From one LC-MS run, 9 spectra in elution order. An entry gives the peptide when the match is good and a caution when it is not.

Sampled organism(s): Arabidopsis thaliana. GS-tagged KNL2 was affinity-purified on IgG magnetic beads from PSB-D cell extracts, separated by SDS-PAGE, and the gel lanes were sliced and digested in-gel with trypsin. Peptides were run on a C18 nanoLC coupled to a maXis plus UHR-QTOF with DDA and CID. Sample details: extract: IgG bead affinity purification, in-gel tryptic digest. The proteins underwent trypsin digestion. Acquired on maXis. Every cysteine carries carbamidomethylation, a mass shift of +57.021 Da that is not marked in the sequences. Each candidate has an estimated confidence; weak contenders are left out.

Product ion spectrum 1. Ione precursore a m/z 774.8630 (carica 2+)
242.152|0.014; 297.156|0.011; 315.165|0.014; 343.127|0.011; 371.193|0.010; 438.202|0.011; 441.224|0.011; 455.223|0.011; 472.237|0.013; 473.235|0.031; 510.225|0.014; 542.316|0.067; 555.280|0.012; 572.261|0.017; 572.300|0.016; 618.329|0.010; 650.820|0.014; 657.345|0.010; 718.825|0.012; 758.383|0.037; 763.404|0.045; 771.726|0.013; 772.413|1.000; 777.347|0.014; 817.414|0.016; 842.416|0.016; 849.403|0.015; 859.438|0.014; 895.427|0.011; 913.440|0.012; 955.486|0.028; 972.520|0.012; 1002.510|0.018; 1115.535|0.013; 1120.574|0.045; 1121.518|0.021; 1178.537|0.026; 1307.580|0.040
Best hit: IQEGPEGSLQSEM[Oxidation]K
Confidence in the match: 90%
Ions assigned: 242.152 is b2+, 371.193 is b3+, 510.225 is y4+, 895.427 is y8+, 1121.518 is y10+, 1178.537 is y11+, 1307.580 is y12+

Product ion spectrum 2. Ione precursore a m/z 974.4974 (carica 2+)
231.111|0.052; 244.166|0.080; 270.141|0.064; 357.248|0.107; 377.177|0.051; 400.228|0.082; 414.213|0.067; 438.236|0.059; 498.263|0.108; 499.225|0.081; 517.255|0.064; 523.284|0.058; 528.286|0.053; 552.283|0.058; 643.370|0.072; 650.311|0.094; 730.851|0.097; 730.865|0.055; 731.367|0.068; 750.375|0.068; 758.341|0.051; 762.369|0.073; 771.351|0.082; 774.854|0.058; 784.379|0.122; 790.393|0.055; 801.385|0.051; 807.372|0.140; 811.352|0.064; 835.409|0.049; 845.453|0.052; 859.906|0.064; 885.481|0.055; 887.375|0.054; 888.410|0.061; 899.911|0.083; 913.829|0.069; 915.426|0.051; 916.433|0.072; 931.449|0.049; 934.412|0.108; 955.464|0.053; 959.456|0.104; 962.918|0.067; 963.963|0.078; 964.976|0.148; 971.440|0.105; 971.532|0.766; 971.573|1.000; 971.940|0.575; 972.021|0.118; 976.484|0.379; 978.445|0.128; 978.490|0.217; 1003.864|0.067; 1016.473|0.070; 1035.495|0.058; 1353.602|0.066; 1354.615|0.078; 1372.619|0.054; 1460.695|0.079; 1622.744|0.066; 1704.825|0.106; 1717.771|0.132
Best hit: KVFEEEGDQESLSILPK
Confidence in the match: 90%
Ions assigned: 244.166 is y2+, 357.248 is y3+, 762.369 is b6+, 934.412 is b8+, 1704.825 is b15+

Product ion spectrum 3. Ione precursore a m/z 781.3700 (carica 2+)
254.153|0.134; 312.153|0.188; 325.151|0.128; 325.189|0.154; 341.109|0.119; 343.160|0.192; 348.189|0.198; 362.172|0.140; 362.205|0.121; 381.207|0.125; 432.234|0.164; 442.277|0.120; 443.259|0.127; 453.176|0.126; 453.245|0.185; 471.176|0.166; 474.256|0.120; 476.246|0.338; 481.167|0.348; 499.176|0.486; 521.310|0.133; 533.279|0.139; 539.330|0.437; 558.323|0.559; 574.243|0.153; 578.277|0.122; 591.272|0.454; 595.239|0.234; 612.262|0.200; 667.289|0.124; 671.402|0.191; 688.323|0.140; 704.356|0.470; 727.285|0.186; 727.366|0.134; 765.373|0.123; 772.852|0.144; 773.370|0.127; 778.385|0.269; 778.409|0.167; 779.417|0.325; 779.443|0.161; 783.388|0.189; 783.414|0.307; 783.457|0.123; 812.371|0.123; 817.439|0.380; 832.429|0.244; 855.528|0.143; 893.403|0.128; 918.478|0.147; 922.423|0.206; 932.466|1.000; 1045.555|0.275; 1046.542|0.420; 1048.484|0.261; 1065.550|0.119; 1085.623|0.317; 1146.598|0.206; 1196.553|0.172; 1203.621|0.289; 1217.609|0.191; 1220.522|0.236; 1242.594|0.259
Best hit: ENDGTIDLIDGANSK
Confidence in the match: 99%
Ions assigned: 341.109 is b3-H2O+, 348.189 is y3+, 476.246 is y5+, 499.176 is b5-H2O+, 574.243 is y6-NH3+, 591.272 is y6+, 612.262 is b6-H2O+, 704.356 is y7+, 727.285 is b7-H2O+, 772.852 is precursor-NH3++, 817.439 is y8+, 932.466 is y9+, 1045.555 is y10+, 1146.598 is y11+, 1203.621 is y12+

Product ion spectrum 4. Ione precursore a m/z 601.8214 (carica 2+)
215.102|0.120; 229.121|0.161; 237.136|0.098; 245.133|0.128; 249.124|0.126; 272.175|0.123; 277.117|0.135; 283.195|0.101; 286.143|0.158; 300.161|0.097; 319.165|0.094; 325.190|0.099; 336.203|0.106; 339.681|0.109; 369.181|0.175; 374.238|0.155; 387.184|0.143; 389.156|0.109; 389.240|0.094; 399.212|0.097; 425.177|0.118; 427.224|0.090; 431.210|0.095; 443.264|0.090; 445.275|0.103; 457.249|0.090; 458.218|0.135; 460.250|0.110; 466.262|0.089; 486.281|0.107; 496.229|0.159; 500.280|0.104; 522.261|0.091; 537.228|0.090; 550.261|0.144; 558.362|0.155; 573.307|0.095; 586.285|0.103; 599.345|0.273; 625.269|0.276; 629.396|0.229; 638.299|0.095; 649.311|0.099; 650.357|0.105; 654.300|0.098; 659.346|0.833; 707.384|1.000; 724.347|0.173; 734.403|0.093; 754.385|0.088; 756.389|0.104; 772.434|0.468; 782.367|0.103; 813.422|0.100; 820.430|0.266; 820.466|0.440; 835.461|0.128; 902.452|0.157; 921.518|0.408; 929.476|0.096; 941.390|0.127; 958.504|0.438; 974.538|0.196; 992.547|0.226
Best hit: MIWLGLQGER
Confidence in the match: 90%
Ions assigned: 245.133 is b2+, 431.210 is b3+, 659.346 is y6+, 772.434 is y7+, 958.504 is y8+

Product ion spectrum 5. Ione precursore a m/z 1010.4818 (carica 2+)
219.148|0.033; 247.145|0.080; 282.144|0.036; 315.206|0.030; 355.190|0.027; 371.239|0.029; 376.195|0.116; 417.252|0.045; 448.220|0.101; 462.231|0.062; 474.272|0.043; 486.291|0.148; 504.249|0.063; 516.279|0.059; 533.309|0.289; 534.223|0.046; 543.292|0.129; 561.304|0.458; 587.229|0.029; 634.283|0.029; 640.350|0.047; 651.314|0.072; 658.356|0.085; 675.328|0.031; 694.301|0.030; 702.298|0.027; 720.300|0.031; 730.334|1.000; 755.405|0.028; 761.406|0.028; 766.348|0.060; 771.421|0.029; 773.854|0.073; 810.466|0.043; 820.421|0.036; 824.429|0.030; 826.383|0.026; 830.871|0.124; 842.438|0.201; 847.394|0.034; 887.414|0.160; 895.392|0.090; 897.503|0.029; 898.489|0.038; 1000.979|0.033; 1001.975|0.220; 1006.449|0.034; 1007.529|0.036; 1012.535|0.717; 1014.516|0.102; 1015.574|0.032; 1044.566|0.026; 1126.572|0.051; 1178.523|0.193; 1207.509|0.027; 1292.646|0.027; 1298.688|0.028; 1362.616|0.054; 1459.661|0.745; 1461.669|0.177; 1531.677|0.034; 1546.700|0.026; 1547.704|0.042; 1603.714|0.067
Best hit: FVLGGSPPSPWEDFQSNR
Confidence in the match: 99%
Ions assigned: 219.148 is a2+, 247.145 is b2+, 282.144 is internal-SPP, 376.195 is y3+, 417.252 is b4+, 474.272 is b5+, 504.249 is y4+, 533.309 is a6+, 543.292 is b6-H2O+, 561.304 is b6+, 640.350 is b7-H2O+, 658.356 is b7+, 730.334 is y12++, 755.405 is b8+, 766.348 is y6+, 773.854 is y13++, 824.429 is b9-H2O+, 830.871 is y15++, 842.438 is b9+, 887.414 is y16++, 895.392 is y7+, 1001.975 is precursor-NH3++, 1178.523 is y9+, 1362.616 is y11+, 1459.661 is y12+, 1546.700 is y13+, 1547.704 is y13+ M+1, 1603.714 is y14+

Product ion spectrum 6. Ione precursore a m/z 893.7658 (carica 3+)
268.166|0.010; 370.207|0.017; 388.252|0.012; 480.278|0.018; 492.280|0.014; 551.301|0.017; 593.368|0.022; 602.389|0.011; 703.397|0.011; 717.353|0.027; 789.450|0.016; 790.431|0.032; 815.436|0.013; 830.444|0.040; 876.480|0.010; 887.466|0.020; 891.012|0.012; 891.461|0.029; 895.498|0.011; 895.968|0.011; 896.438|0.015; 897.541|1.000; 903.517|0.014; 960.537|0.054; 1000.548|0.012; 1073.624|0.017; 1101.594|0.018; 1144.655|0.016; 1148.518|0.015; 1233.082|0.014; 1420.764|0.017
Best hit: LTAVDLMAYSHM[Oxidation]DNPQSPDFLLGK
Confidence in the match: 50%
Close rivals: LTAVDLM[Oxidation]AYSHMDNPQSPDFLLGK, 10%
Ions assigned (top candidate): 268.166 is b3-H2O+, 551.301 is y10++, 789.450 is y7+, 815.436 is b8+, 876.480 is y8+, 1101.594 is y10+, 1233.082 is y22++

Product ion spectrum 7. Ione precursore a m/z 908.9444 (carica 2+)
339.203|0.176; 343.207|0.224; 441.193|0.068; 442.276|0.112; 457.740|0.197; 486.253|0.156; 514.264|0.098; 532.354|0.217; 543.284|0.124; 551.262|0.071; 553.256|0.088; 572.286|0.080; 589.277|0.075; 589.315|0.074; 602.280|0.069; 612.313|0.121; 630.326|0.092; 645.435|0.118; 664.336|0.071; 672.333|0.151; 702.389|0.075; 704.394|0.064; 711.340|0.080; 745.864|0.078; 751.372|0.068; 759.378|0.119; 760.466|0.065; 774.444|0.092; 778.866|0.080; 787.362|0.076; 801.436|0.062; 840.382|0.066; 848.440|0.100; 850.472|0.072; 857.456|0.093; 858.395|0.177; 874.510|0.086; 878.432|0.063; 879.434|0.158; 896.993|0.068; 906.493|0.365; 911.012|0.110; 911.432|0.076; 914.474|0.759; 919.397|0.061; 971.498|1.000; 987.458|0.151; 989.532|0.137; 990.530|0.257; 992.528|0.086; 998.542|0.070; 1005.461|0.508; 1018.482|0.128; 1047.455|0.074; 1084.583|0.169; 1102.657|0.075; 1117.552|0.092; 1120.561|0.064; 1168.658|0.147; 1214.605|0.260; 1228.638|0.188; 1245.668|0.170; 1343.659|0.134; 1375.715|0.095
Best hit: IFEYFVVCGLGPEMR
Confidence in the match: 90%
Ions assigned: 589.277 is y5+, 759.378 is y7+, 778.866 is y13++, 1018.482 is y9+, 1117.552 is y10+

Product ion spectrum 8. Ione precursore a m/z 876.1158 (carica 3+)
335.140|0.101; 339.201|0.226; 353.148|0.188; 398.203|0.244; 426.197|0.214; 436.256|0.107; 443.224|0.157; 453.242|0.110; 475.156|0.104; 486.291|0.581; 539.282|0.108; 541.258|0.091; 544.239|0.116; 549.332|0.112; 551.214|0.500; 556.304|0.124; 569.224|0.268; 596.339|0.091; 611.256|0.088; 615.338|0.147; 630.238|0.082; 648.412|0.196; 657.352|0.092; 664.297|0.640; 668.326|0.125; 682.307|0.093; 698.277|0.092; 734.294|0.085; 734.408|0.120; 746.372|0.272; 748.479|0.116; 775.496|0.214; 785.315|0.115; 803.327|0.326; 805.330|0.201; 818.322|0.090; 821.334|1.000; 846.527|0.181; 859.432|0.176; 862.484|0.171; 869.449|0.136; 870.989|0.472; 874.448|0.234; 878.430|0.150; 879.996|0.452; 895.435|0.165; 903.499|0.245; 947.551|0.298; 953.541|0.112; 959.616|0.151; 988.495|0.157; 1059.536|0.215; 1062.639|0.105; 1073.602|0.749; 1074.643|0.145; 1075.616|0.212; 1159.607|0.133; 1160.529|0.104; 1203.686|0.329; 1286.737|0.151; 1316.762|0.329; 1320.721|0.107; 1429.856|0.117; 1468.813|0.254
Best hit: MEADSSTVPIQPIVVAELMEPLEK
Confidence in the match: 90%
Ions assigned: 339.201 is internal-PIQ, 436.256 is internal-PIQP, 486.291 is y4+, 615.338 is y5+, 734.408 is y13++, 746.372 is y6+, 803.327 is b8-H2O+, 821.334 is b8+, 903.499 is y16++, 988.495 is y8+, 1059.536 is y9+

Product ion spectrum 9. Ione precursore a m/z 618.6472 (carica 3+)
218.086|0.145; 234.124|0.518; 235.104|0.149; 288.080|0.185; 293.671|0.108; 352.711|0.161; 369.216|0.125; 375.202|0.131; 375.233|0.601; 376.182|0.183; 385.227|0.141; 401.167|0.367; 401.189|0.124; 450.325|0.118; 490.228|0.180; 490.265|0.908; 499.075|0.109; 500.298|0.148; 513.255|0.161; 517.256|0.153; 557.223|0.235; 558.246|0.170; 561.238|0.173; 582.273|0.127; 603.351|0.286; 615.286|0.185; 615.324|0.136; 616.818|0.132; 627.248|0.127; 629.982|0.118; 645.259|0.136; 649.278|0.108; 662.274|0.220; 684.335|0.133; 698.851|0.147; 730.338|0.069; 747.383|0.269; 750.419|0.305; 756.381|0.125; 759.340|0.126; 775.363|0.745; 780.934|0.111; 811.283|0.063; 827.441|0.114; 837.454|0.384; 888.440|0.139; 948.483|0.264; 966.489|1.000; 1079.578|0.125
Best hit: NFLDGDLIESFLDLSR
Confidence in the match: 99%
Ions assigned: 234.124 is a2+, 288.080 is internal-DGD, 375.202 is b3+, 375.233 is y3+, 401.167 is internal-LDGD, 490.228 is b4+, 490.265 is y4+, 603.351 is y5+, 645.259 is b6-NH3+, 662.274 is b6+, 750.419 is y6+, 775.363 is b7+, 837.454 is y7+, 888.440 is b8+, 948.483 is y8-H2O+, 966.489 is y8+, 1079.578 is y9+